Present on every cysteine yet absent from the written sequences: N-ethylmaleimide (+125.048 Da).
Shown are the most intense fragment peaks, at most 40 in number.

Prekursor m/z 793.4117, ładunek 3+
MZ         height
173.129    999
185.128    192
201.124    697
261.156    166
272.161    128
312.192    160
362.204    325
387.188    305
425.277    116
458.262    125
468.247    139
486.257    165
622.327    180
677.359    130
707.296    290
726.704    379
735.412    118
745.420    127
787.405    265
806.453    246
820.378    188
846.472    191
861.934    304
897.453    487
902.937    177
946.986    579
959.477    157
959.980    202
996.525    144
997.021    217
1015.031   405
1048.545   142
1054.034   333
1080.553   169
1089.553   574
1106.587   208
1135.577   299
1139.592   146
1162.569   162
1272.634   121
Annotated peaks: 261.156 (y2 +NK); 362.204 (y3 +T); 745.420 (y7); 846.472 (y8 +T); 1048.545 (y9 +W(ox)); 1135.577 (y10 +S); 1272.634 (y11 +H); 861.934 (y15 2+); 897.453 (y16 2+ +A); 946.986 (y17 2+ +V); 996.525 (y18 2+ +V); 1054.034 (y19 2+ +D); 1089.553 (y20 2+ +A); 726.704 (y20 3+); 201.124 (b2 +SL); 272.161 (b3 +A); 387.188 (b4 +D); 486.257 (b5 +V); 1106.587 (b11); 622.327 (b12 2+ +H); 902.937 (b17 2+); 959.477 (b18 2+ +L); 1080.553 (y20-H2O 2+); 468.247 (b5-H2O); 173.129 (a2); 458.262 (a5); 787.405 (p-H2O 3+); 185.128 (internal LA); 959.980 (b18 2+ isotope); 997.021 (y18 2+ isotope)
Peptide: SLADVVAHEIAHSW(ox)TGNLVTNK 90%
Modifications: oxidation on W14 | Formula: C104H164N30O34 | Precursor error: +4.5 ppm | Bonds covered: 15 of 21 | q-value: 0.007 | Precursor neutral mass: 2377.213 Da | Residues the ladder does not order: S1-L2, H8-A11, G16-N17, N21-K22

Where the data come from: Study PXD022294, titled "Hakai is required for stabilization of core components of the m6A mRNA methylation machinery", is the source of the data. The sample originates from Drosophila melanogaster. Experimental condition: strain: S2R+; material: cells; silac mix: Hakai knockdown (heavy) vs lacZ control knockdown (light), forward. Cleaved with trypsin. Instrument and fragmentation method: Q Exactive Plus, HCD.